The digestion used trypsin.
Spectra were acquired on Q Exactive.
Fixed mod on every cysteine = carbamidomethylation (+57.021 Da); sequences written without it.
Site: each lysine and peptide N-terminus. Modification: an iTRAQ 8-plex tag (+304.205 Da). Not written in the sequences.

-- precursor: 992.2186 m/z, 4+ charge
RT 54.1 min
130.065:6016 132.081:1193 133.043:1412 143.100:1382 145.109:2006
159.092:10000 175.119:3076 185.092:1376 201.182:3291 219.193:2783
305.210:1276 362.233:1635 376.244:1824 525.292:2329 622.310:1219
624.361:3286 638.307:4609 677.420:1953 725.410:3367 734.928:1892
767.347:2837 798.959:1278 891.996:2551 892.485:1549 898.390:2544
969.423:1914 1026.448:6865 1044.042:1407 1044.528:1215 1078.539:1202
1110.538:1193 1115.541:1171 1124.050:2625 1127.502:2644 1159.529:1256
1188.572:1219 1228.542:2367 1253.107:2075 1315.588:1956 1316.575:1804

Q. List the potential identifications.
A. GYVTPVKDQGECGSCWAFSTTGAMEGQMFR
Reliability: 0.99

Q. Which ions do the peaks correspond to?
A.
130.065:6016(none) 132.081:1193(none) 133.043:1412(Imm-C(cam)) 143.100:1382(none) 145.109:2006(none)
159.092:10000(Imm-W) 175.119:3076(y1) 185.092:1376(none) 201.182:3291(none) 219.193:2783(none)
305.210:1276(cleaved tag) 362.233:1635(b1) 376.244:1824(none) 525.292:2329(b2) 622.310:1219(none)
624.361:3286(b3) 638.307:4609(y5) 677.420:1953(b7++) 725.410:3367(b4) 734.928:1892(b8++)
767.347:2837(y6) 798.959:1278(b9++) 891.996:2551(b11++) 892.485:1549(none) 898.390:2544(y7)
969.423:1914(y8) 1026.448:6865(y9) 1044.042:1407(b14++) 1044.528:1215(none) 1078.539:1202(none)
1110.538:1193(none) 1115.541:1171(b15-NH3++) 1124.050:2625(b15++) 1127.502:2644(y10) 1159.529:1256(none)
1188.572:1219(none) 1228.542:2367(y11) 1253.107:2075(none) 1315.588:1956(y12) 1316.575:1804(none)

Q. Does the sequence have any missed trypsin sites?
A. Yes: after K7 (1 in all).